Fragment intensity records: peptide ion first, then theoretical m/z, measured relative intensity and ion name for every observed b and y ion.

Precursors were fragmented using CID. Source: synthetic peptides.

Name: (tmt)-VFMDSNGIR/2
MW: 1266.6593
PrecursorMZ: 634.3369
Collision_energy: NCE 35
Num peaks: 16
230.137 13 y4^2
288.203 1 y2
329.239 14 b1
345.224 2 y3
459.267 1 y4
476.307 8 b2
546.299 100 y5
607.348 7 b3
661.326 4 y6
722.374 91 b4
792.367 7 y7
809.406 3 b5
923.449 5 b6
939.435 27 y8
980.471 12 b7
1093.555 10 b8

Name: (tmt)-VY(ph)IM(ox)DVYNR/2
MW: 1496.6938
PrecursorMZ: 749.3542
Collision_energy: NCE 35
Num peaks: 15
289.162 4 y2
329.239 5 b1
452.225 14 y3
551.294 100 y4
572.268 4 b2
666.321 6 y5
685.352 11 b3
813.356 4 y6
832.388 4 b4
926.440 3 y7
947.415 61 b5
1046.483 16 b6
1169.470 6 y8
1209.546 7 b7
1323.589 8 b8

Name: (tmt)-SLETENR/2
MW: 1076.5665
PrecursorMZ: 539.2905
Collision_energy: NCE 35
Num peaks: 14
175.119 15 y1
289.162 88 y2
317.202 9 b1
324.651 2 y5^2
381.193 1 y6^2
418.204 3 y3
430.286 23 b2
519.252 39 y4
559.329 46 b3
648.295 6 y5
660.377 21 b4
761.379 20 y6
789.419 100 b5
903.462 23 b6

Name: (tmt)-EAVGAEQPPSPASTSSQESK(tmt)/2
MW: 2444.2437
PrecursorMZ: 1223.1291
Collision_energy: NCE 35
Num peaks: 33
359.213 3 b1
376.276 1 y1
430.250 7 b2
463.308 4 y2
529.318 13 b3
586.340 9 b4
592.350 2 y3
657.377 13 b5
720.409 2 y4
766.394 10 y13^2
786.419 29 b6
807.441 4 y5
894.473 7 y6
914.478 84 b7
995.521 6 y7
1011.531 5 b8
1044.026 2 y19^2
1082.553 9 y8
1108.584 1 b9
1153.590 2 y9
1195.616 11 b10
1250.643 25 y10
1337.675 10 y11
1363.706 3 b12
1434.727 14 y12
1450.738 2 b13
1531.780 100 y13
1551.785 1 b14
1659.839 4 y14
1788.881 3 y15
1859.918 2 y16
1916.940 6 y17
1982.950 2 b18

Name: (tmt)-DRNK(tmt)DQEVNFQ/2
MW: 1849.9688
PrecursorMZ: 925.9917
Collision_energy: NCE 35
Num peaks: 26
294.145 1 y2
345.197 4 b1
408.188 2 y3
501.298 2 b2
507.256 2 y4
544.317 32 b5^2
608.346 6 b6^2
615.341 4 b3
618.825 4 y8^2
636.299 1 y5
672.867 27 b7^2
722.401 14 b8^2
753.897 45 y10^2
764.357 22 y6
779.423 59 b9^2
852.957 100 b10^2
879.384 2 y7
972.599 2 b4
1087.626 61 b5
1215.685 3 b6
1236.642 2 y8
1344.727 3 b7
1350.685 3 y9
1443.796 3 b8
1506.786 3 y10
1557.839 4 b9

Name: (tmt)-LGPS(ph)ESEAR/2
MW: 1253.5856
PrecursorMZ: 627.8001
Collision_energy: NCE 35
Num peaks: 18
246.156 100 y2
343.254 32 b1
375.199 6 y3
379.639 1 y6^2
400.276 33 b2
428.166 1 y7^2
456.677 3 y8^2
462.231 47 y4
497.328 1 b3
591.273 67 y5
664.327 10 b4
758.272 11 y6
793.369 16 b5
855.324 10 y7
880.401 3 b6
912.346 62 y8
1009.444 40 b7
1080.481 8 b8